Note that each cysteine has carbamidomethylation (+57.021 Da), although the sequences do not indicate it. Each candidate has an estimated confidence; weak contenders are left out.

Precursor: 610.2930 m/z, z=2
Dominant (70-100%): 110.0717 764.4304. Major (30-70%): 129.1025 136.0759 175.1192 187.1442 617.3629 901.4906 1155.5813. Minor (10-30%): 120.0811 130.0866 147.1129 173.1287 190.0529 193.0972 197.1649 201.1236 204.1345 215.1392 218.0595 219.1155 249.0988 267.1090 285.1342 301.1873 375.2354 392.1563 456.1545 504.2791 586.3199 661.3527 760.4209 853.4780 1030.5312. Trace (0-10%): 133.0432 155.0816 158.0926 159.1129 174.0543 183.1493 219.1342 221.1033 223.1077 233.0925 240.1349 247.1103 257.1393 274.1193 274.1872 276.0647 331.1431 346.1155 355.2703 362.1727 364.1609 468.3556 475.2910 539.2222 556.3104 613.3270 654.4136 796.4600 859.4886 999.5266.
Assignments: 175.1192 [y1] | 274.1872 [y2] | 375.2354 [y3] | 504.2791 [y4] | 617.3629 [y5] | 764.4304 [y6] | 901.4906 [y7] | 1030.5312 [y8] | 190.0529 [b1] | 456.1545 [b3] | 158.0926 [y1-17] | 392.1563 [b3-64] | 539.2222 [b4-64] | 110.0717 [H immonium] | 120.0811 [F immonium]
Hits: {"(+42.01)-M(+15.99)EHFIETVR": 0.99}
PTMs: acetylation on the N-terminus and oxidation on M1
Explained intensity: 41%
Observed mass: 1218.571 Da

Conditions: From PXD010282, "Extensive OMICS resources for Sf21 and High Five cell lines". The study covers Spodoptera frugiperda and Trichoplusia ni. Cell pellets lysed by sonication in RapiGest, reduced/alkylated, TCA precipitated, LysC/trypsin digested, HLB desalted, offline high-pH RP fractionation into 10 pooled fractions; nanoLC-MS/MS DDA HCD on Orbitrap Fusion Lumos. Sample details: strain: Sf21; material: cells; extract: tryptic peptides, high pH reversed-phase prefractionated; method: MaxQuant Andromeda peak list, HCD FTMS. The protease used was trypsin. Processing: isotope clusters collapsed and converted to charge 1; other peaks left as measured.